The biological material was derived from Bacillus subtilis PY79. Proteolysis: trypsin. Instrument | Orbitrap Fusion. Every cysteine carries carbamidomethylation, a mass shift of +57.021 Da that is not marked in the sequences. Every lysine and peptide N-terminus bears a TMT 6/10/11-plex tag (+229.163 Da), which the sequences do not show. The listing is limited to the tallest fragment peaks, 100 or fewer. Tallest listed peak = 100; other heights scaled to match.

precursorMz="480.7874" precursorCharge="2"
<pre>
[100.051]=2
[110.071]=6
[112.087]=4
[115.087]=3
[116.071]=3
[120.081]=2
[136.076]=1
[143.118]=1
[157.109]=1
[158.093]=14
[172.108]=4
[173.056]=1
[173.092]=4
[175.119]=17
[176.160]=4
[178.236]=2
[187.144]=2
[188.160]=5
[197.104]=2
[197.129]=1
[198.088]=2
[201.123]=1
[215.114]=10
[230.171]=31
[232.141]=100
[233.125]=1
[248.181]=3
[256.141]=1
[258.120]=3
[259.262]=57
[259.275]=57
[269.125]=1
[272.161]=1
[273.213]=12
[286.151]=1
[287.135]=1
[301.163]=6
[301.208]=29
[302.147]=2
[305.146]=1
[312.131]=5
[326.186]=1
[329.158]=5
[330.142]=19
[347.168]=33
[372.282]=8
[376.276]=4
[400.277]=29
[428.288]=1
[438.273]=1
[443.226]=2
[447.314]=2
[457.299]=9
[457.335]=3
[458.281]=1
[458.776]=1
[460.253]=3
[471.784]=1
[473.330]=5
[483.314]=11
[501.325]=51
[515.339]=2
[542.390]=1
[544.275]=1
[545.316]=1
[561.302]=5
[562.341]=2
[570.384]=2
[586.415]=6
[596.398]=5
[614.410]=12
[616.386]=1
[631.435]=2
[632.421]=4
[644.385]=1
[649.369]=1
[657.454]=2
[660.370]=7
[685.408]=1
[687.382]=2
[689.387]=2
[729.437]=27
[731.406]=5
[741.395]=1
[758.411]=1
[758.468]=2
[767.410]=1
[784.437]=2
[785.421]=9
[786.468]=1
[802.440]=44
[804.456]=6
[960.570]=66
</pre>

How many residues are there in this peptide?
Peptide length = 7 residues.

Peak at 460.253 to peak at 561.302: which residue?
Subtraction gives 101.049, which matches the residue mass of threonine (T) (101.048).

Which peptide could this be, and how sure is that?
AVTIN(deam)GR 99%

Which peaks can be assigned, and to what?
m/z 175.119: y1
m/z 232.141: y2
m/z 347.168: y3
m/z 460.253: y4
m/z 561.302: y5
m/z 660.370: y6
m/z 301.208: b1
m/z 400.277: b2
m/z 501.325: b3
m/z 614.410: b4
m/z 729.437: b5
m/z 157.109: y1-H2O
m/z 158.093: y1-NH3
m/z 215.114: y2-NH3
m/z 329.158: y3-H2O
m/z 330.142: y3-NH3
m/z 443.226: y4-NH3
m/z 544.275: y5-NH3
m/z 483.314: b3-H2O
m/z 596.398: b4-H2O
m/z 273.213: a1
m/z 372.282: a2
m/z 473.330: a3
m/z 586.415: a4
m/z 471.784: p-H2O^2
m/z 960.570: p
m/z 173.056: N(deam)G internal
m/z 201.123: VT internal
m/z 112.087: immonium R-NH3
m/z 230.171: intact tag

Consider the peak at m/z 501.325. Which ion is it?
m/z 501.325 represents b3, namely the first 3 residues (AVT), charge 1+.

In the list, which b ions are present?
b1, b2, b3, b4 and b5.

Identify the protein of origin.
Putative Rieske 2Fe-2S iron-sulfur protein YhfW (yhfW, O07622), residues 438 to 444.

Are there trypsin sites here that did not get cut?
It has none.